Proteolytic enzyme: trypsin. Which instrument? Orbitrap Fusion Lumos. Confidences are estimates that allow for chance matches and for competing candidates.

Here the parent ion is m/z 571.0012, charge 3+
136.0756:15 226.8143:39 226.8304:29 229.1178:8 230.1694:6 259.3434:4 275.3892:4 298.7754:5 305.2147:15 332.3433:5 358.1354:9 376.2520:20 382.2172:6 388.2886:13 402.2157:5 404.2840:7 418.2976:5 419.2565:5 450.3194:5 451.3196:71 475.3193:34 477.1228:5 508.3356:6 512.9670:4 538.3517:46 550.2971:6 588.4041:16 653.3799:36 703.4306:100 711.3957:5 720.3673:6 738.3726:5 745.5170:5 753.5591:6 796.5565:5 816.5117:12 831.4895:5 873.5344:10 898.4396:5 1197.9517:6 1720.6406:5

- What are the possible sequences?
  (tmtpro)-AVIDIGGQDSK(tmtpro), 0.99

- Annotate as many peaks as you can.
  ID internal 229.12
cleaved tag 305.21
GGQD internal 358.14
b1 376.25
y4-18^2 382.22
y1 451.32
b2 475.32
y2 538.35
b3 588.40
y3 653.38
b4 703.43
b5 816.51
b6 873.53